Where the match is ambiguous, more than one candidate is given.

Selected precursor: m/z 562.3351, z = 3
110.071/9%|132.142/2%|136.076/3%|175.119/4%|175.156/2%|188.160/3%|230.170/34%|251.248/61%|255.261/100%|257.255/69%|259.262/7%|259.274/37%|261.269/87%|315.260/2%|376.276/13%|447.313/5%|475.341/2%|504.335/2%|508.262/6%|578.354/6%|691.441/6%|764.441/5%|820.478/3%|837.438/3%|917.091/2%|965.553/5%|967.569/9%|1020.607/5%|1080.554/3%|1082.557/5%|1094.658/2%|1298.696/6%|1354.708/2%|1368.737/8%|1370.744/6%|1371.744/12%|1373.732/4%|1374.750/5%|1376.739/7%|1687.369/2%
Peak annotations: y1 +K(tmt) (376.276); y2 +A (447.313); y3 +M (578.354); y4 +L (691.441); y5 +E (820.478); b2 +(tmt)-YD (508.262); Imm-Y (136.076); cleaved tag (230.170)
Candidates, best first: {"(tmt)-YDK(tmt)ELMAK(tmt)": "very likely"}
Error: -0.2 ppm
Explained intensity: 14%

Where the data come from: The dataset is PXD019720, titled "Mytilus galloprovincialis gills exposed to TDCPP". In terms of species, the sample is from Mytilus galloprovincialis. Sample conditions: run type: fraction series; material: gills; mixed conditions: control, solvent control (acetone) and TDCPP 10 µg/L at 7 and 28 days; extract: high pH reversed-phase peptide fraction; fraction: fraction 5. Enzymatic digestion was performed using trypsin. The data come from LTQ Orbitrap Elite.